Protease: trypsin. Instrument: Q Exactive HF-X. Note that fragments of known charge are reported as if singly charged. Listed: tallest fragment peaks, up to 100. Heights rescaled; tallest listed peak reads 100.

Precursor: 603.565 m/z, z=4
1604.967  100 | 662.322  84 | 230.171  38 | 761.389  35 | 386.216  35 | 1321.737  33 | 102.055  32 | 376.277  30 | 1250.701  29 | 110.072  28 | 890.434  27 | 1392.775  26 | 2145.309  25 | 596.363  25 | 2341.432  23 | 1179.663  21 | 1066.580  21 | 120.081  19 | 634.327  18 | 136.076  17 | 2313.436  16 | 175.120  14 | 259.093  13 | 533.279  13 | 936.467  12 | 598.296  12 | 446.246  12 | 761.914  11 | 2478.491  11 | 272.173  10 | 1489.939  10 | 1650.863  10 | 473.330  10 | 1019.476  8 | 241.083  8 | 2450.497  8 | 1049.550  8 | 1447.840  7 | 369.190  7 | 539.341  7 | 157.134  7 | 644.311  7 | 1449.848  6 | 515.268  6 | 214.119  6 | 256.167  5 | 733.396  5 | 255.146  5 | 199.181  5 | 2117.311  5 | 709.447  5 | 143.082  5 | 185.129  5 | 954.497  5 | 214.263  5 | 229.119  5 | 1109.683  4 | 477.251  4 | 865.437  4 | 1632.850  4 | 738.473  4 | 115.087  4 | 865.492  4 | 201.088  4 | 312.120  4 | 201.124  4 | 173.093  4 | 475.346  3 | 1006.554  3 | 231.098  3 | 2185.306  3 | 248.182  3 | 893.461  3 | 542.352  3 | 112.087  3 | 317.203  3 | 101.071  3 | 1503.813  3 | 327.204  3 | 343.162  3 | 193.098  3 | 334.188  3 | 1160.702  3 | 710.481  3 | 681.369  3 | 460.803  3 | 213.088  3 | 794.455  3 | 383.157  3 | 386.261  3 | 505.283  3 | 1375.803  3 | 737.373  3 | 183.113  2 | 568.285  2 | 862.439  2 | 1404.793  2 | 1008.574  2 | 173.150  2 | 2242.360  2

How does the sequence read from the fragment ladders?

The 4+ precursor ion, m/z 603.565, has neutral mass 2410.231 Da.

y series, C-terminal residue first, counted from water plus a proton (19.018):
y1 175.120: +156.102 = R
y2 272.173: +97.053 = P
y3 386.216: +114.043 = N
y5 598.296: +212.080 = maybe D + P; order not shown
y? 1066.580: +468.284 = unidentified residues
y? 1179.663: +113.083 = L/I
y? 1250.701: +71.038 = A
y? 1321.737: +71.036 = A
y? 1392.775: +71.038 = A
y? 1650.863: +258.088 = a mass that would fit E + E
MH+ minus the last y ion: 760.38 = unidentified residues

b ions: N-terminus first, starting mass one proton (1.007):
b1 317.203: +316.196 = S with the terminal +229.16
b2 446.246: +129.043 = E
b3 533.279: +87.033 = S
b4 662.322: +129.043 = E
b5 761.389: +99.067 = V
b6 890.434: +129.045 = E
b7 1019.476: +129.042 = E

Together the steps give [TMT6plex]-SESEVEEAAAL<468.284><212.080>NPR, with each open stretch written as its mass. Each L may be isoleucine.

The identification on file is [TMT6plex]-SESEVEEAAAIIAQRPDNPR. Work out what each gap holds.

IAQR weighs 468.281, for the gap of 468.284.
PD weighs 212.080, for the gap of 212.080.
The peptide's calculated mass is 2410.229 Da.

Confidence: 0.99
Fragment matches:
imm Q: 101.071
imm E: 102.055
imm R-NH3: 112.087
int(AA-CO): 115.087
int(AA): 143.082
int(AI-CO): 157.134
int(EA-CO): 173.093
y1: 175.120
int(AI): 185.129
int(EA): 201.088
int(EV-CO): 201.124
int(PD): 213.088
int(AAA): 214.119
int(EV): 229.119
tag ion: 230.171
int(EE-CO): 231.098
int(EE-H2O): 241.083
y2-NH3: 255.146
int(AAI): 256.167
int(EE): 259.093
y2: 272.173
b1: 317.203
int(AAAI): 327.204
int(EAAA): 343.162
y3-NH3: 369.190
y3: 386.216
b2: 446.246
y8 2+: 477.251
a3: 505.283
b3-H2O: 515.268
b3: 533.279
y5: 598.296
a4: 634.327
b4-H2O: 644.311
b4: 662.322
a5: 733.396
y6-NH3: 737.373
b5: 761.389
a6: 862.439
y7-NH3: 865.437
b6: 890.434
y8-NH3: 936.467
b7: 1019.476
y9-NH3: 1049.550
y9: 1066.580
y10: 1179.663
y11: 1250.701
y12: 1321.737
y13: 1392.775
y14-H2O: 1503.813
y15-H2O: 1632.850
y15: 1650.863